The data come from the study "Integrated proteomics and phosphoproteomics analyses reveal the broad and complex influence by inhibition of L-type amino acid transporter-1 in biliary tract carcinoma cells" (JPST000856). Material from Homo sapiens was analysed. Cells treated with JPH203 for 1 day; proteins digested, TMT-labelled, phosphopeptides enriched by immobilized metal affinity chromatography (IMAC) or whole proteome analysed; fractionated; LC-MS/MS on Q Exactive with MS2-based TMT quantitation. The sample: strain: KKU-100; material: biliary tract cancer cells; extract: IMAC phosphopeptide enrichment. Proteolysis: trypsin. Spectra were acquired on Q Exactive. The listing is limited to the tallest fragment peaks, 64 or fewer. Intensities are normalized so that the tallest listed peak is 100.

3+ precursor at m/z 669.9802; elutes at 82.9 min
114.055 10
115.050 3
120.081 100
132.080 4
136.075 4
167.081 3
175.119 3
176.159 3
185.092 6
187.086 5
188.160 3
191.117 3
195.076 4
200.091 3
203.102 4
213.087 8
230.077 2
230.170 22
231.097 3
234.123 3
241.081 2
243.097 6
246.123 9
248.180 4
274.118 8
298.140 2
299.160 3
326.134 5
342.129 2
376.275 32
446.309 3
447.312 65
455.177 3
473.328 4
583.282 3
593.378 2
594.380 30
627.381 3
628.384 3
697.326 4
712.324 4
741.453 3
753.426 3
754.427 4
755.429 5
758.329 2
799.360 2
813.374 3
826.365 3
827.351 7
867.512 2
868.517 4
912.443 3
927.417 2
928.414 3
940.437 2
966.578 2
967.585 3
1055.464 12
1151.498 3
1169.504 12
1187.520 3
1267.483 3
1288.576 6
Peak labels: 376.275: y_1 | 447.312: y_2 | 594.380: y_3 | 741.453: y_4 | 114.055: b_1 | 243.097: b_2 | 758.329: b_6 | 1267.483: b_10 | 326.134: b_3-18 | 455.177: b_4-18 | 827.351: b_7-98 | 940.437: b_8-98 | 1055.464: b_9-98 | 1169.504: b_10-98 | 203.102: int ET-28 | 213.087: int ET-18 | 230.077: int DN | 231.097: int ET | 120.081: imm(F) | 230.170: tag ion
Proposed peptide: [Acetyl]-AETEERS[Phospho]LDNFFAK[TMT6plex] [leaning, 80%]; alternatively [Acetyl]-AET[Phospho]EERSLDNFFAK[TMT6plex] [doubtful, 20%]
Taxon: Homo sapiens
Neutral mass: 2006.919 Da